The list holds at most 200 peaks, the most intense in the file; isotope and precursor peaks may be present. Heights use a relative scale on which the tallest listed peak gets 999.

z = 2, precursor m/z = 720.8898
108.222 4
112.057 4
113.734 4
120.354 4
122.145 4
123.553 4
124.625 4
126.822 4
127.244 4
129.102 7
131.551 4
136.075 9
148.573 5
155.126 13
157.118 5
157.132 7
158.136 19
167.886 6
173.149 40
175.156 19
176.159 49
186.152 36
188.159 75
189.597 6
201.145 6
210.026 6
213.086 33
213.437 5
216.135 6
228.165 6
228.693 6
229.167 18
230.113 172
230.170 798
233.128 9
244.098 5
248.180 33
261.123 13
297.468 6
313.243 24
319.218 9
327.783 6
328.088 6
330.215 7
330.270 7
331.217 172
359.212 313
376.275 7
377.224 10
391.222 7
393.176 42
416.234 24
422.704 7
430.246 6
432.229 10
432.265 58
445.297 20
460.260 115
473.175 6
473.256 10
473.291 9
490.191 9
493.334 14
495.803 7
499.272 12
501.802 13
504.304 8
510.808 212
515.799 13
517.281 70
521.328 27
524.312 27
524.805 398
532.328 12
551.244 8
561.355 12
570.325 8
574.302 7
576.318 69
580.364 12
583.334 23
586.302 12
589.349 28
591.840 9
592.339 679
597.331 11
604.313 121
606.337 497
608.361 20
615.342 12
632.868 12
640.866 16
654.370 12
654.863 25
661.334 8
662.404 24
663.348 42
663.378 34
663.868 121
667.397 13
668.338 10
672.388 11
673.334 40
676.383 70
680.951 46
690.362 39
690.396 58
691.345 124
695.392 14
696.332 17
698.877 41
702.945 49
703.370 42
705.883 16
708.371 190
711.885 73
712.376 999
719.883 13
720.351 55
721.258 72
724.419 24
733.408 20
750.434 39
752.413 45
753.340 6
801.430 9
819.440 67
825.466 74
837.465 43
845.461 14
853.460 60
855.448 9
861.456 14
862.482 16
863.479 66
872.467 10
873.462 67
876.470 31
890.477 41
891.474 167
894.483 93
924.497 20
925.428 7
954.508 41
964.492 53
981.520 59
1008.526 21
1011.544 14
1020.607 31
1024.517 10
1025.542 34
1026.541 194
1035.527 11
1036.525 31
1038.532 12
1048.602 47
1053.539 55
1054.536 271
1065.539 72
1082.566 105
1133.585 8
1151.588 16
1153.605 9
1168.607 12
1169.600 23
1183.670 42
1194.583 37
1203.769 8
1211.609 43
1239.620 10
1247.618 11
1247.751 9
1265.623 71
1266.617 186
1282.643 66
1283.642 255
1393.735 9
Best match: (+229.16)-ETGSSK(+229.16)YPN (prob. 99%)
Precursor error: -0.8 ppm; Matched intensity: 50%; Source protein: Ribonuclease pancreatic (RNASE1, P61823); Position in protein: 112-120; Taxon: Bos taurus
Fragment matches: 136.075 is Y immonium | 213.086 is y2-NH3+ | 230.113 is y2+ | 230.170 is intact tag | 233.128 is int. YP-CO | 261.123 is int. YP | 331.217 is a1+ | 359.212 is b1+ | 393.176 is y3+ | 432.265 is a2+ | 445.297 is int. SK(+229.16) | 460.260 is b2+ | 493.334 is int. K(+229.16)Y-CO | 499.272 is b3-H2O+ | 515.799 is b6-H2O++ | 517.281 is b3+ | 521.328 is int. K(+229.16)Y | 524.805 is b6++ | 532.328 is int. SSK(+229.16) | 576.318 is a4+ | 586.302 is b4-H2O+ | 589.349 is int. GSSK(+229.16) | 597.331 is b7-H2O++ | 604.313 is b4+ | 606.337 is b7++ | 608.361 is int. SK(+229.16)Y | 654.863 is b8++ | 663.348 is a5+ | 673.334 is b5-H2O+ | 691.345 is b5+ | 695.392 is int. SSK(+229.16)Y | 711.885 is precursor-H2O++ | 712.376 is precursor-NH3++ | 733.408 is y4-NH3+ | 750.434 is y4+ | 837.465 is y5+ | 924.497 is y6+ | 964.492 is y7-NH3+ | 981.520 is y7+ | 1020.607 is a6+ | 1048.602 is b6+ | 1065.539 is y8-NH3+ | 1082.566 is y8+

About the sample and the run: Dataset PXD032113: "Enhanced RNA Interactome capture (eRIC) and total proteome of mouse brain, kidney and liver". Taxonomy: Mus musculus. Recorded for this sample: strain: C57BL/6J; genotype: wild type. The proteins underwent trypsin digestion. For these measurements the instrument was Orbitrap Fusion Lumos.